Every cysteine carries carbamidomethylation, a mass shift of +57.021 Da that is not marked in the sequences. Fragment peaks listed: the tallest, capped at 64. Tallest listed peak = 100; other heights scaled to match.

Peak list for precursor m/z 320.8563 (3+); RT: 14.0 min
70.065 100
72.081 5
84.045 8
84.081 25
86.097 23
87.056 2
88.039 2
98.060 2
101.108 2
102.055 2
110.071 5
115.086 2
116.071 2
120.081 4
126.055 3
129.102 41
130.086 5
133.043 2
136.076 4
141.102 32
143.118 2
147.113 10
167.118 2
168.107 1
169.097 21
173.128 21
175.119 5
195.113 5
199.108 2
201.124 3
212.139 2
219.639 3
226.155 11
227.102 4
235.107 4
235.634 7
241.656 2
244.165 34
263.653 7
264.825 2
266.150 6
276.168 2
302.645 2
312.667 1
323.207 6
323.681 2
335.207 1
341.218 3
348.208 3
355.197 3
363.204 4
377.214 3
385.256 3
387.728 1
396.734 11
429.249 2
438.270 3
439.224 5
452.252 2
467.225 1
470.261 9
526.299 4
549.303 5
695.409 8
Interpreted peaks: 70.065 imm. P, 129.102 y1-H2O, 244.165 y2, 84.081 imm. K-NH3, 226.155 y2-H2O, 147.113 y1, 470.261 y4, 84.045 imm. E-H2O, 235.634 y4++, 323.207 y3-H2O, 549.303 y5-H2O, 130.086 y1-NH3, 341.218 y3, 377.214 b4-NH3, 101.108 imm. K, 452.252 y4-H2O, 323.681 y6-H2O++, 102.055 imm. E
Candidates:
* AKPPPEPPK | 0.85
* PAPPKPEPK | 0.10
The evidence is split between these peptides.
Modifications: none
Chemical formula: C45H73N11O12
Theoretical neutral mass: 959.5440 Da
Mass error: +3.2 ppm
Share of listed intensity explained: 54%
Protein's organism: Mus musculus
Stretches of unproven order: A1-P5

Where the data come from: Sample: Mus musculus. Experimental condition: material: brain tryptic digest; dose: 100 ng peptide injected. Proteins were digested with trypsin. Fragment spectra were generated by HCD and measured on Q Exactive.